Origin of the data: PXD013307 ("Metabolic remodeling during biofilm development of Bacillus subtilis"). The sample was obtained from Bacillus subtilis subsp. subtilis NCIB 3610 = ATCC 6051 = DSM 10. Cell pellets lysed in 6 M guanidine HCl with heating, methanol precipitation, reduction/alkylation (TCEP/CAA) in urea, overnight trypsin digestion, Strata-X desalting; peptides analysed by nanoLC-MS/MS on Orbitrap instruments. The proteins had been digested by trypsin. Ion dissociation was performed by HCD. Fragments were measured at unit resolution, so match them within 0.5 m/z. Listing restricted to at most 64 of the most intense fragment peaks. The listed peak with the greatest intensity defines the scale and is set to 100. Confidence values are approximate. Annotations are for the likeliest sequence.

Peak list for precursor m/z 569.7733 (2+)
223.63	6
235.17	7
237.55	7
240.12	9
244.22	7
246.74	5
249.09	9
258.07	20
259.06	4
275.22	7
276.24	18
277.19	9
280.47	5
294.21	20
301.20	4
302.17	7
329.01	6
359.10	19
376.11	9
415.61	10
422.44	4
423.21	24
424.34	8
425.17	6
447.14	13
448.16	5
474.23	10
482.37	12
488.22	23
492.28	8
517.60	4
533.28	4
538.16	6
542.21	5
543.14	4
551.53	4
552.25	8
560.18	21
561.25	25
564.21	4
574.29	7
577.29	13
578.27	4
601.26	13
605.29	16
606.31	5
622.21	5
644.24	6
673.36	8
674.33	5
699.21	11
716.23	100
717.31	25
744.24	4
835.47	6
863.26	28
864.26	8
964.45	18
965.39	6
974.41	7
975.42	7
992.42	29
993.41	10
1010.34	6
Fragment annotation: b2 at 244.22; y2-H2O at 258.07; y2 at 276.24; b3 at 359.10; y3 at 423.21; y3 isotope at 424.34; b4 at 488.22; y4 at 538.16; b5 at 601.26; b6-NH3 at 699.21; b6 at 716.23; b6 isotope at 717.31; b7 at 863.26; b7 isotope at 864.26; y8-H2O or a8 at 964.45; b8-H2O at 974.41; b8 at 992.42; b8 isotope at 993.41
Candidate: RSDELDFEK
ID confidence: 99%
Modifications: none; Molecular formula: C48H75N13O19; Monoisotopic mass: 1137.5302 Da; Matched intensity: 51%; Cleavages seen: 7 of 8; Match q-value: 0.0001; Organism: Bacillus subtilis; Precursor neutral mass: 1137.532 Da